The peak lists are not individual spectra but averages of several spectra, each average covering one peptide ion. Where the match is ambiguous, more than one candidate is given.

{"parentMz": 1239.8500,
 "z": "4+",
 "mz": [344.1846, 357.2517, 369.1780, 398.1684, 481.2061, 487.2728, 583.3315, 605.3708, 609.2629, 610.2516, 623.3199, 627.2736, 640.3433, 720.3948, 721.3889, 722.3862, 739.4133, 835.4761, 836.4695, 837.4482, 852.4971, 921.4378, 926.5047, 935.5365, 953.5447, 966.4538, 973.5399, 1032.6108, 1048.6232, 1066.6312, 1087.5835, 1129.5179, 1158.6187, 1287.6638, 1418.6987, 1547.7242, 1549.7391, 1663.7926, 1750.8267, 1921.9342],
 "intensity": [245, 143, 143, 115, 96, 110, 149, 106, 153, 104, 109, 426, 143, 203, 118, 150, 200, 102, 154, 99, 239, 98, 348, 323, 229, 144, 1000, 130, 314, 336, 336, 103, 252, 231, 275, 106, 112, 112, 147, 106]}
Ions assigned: y3 (357.2517), internal-PGVD (369.1780), y9²⁺ (487.2728), y5 (605.3708), b6-NH3 (623.3199), b6 (640.3433), y6 (720.3948), y6 13C (721.3889), b7-NH3 (722.3862), b7 (739.4133), b8-NH3 (835.4761), b8 (852.4971), b9-H2O (935.5365), b9 (953.5447), y9 (973.5399), b10-H2O (1048.6232), b10 (1066.6312), y10 (1087.5835), y11 (1158.6187), y12 (1287.6638), y13 (1418.6987), y14 (1549.7391), y15 (1663.7926), y16 (1750.8267)
Putative IDs:
* LVGQNQVITIPEGN[Deamidated]TQPLEYFAAEYQMGLSNMMEANPGVDTFLPK | 85%
* anything else | 15%
Protein: Probable L,D-transpeptidase YbiS (ybiS, P0AAX8) | Position in protein: 36-80

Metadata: Origin (species): Escherichia coli. Which fragmentation method? HCD.